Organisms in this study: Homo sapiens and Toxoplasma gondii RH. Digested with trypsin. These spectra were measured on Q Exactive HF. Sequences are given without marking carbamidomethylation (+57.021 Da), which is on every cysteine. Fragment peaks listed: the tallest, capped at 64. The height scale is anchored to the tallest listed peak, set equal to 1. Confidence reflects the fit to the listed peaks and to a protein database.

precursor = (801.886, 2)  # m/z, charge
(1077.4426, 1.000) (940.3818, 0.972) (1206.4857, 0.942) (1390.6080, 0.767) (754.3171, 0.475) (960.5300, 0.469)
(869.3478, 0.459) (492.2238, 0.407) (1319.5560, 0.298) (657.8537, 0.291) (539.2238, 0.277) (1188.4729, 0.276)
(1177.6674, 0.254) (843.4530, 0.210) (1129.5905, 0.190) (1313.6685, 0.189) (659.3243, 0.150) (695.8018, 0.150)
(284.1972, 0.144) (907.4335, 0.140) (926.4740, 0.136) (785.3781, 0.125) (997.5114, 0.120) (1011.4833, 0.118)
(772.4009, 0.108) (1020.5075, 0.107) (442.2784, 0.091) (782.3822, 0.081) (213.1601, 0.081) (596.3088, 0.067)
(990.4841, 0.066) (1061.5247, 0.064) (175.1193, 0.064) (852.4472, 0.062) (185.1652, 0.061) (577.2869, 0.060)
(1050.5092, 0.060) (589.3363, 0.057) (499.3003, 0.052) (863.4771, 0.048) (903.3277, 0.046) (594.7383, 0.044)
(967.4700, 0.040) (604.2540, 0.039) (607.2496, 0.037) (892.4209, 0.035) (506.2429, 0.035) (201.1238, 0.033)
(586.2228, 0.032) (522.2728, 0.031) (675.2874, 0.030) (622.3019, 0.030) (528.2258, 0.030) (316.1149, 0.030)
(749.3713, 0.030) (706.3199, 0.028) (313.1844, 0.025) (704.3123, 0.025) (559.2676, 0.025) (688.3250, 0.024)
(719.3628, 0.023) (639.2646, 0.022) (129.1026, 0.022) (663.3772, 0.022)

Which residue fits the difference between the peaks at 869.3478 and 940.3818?
Gap 71.0340: alanine (A), residue mass 71.0371.

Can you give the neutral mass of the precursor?
1601.757 Da, from (m/z − 1.00728) × 2.

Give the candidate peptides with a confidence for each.
VIAIEHADFDGMER, 0.99

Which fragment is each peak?
y1: 175.1193
y4: 492.2238
y5: 607.2496
y6: 754.3171
y7: 869.3478
y8: 940.3818
y9: 1077.4426
y9²⁺: 539.2238
y10: 1206.4857
y11: 1319.5560
y12: 1390.6080
y12²⁺: 695.8018
b2: 213.1601
b3: 284.1972
b6: 663.3772
y10-H2O: 1188.4729
y10-H2O²⁺: 594.7383
a2: 185.1652
Probably mixed in: DIADEAM[Oxidation]AICPQVR, charge 2, m/z 802.88; its peaks: y4 499.3003, y7 843.4530, y8 990.4841, y9 1061.5247